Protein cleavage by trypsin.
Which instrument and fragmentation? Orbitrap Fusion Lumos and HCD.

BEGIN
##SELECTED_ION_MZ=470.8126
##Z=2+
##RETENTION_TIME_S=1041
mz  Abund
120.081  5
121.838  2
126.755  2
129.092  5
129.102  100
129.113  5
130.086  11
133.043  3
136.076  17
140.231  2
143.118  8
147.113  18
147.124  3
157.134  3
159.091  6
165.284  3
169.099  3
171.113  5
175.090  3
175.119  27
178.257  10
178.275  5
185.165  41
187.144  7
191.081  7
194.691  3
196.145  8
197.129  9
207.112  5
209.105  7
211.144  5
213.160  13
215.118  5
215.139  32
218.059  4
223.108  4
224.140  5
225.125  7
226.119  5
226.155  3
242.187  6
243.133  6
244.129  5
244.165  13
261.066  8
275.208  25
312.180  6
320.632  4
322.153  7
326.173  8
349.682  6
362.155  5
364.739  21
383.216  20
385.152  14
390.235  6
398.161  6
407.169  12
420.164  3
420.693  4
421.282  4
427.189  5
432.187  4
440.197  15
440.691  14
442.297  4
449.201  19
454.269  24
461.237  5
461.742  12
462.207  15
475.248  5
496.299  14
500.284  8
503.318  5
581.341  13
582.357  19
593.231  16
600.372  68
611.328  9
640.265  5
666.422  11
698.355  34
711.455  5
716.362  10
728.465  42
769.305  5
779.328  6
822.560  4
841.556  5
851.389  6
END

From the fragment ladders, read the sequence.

The 2+ precursor ion, m/z 470.8126, has neutral mass 939.611 Da.

From a start of water plus a proton (19.018), the y ions read from the C-terminal end:
y1 147.113: +128.095 = K
y2 275.208: +128.095 = K
y3 390.235: +115.027 = D
y4 503.318: +113.083 = L/I
y5 600.372: +97.054 = P
y6 728.465: +128.093 = K
y7 841.556: +113.091 = L/I
Whole peptide (MH+) minus the last y ion: 99.06 = V

With a proton (1.007) as the starting point, the b ladder from the N-terminus reads:
b2 213.160: +212.153 = perhaps L/I + V (order unknown)
b? 666.422: +453.262 = an unresolved gap
Subtracting water and the last b ion from MH+: 256.19 = maybe K + K

The matched peptide is VIKPIDKK, calculated mass 939.612 Da. Caveat: nothing in these steps tells L from I.

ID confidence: 0.99
Peak identities: 147.113 is y1 +K, 275.208 is y2 +K, 390.235 is y3 +D, 503.318 is y4 +I, 600.372 is y5 +P, 728.465 is y6 +K, 364.739 is y6²⁺, 841.556 is y7 +I, 421.282 is y7²⁺, 213.160 is b2 +VI, 666.422 is b6, 129.102 is y1-H2O, 130.086 is y1-NH3, 582.357 is y5-H2O, 211.144 is b4-NH3²⁺, 185.165 is a2, 326.173 is int. PID, 454.269 is int. KPID